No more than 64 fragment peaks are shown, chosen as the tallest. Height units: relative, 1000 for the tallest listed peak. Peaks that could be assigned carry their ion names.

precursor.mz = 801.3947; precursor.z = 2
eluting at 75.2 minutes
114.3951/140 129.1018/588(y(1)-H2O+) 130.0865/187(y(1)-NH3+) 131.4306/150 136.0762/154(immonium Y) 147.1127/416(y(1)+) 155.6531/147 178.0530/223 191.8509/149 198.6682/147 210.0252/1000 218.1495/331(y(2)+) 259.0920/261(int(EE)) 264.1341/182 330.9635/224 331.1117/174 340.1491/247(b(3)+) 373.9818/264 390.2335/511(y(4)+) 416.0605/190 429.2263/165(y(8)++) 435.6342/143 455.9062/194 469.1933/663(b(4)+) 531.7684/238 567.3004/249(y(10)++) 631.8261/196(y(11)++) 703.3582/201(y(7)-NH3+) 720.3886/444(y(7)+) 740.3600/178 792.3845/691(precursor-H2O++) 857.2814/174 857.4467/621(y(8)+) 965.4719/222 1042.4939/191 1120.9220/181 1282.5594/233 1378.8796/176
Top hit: [-17.0265]-QVEEYLHSKDTAAK, near certain, 99%
Modified residues: cyclisation to pyroglutamate on the N-terminus
Formula: C70H108N18O25
Monoisotopic mass: 1600.7733 Da
Error: +1.0 ppm
Share of listed intensity explained: 55%
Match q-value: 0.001
Order not fixed by the main ion series: Q1-E3, Y5-L6, S8-D10, T11-A12

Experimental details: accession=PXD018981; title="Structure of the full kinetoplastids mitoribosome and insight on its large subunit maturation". The study covers Leishmania tarentolae and Trypanosoma cruzi cruzi. The proteins underwent trypsin digestion. Measured on Q Exactive.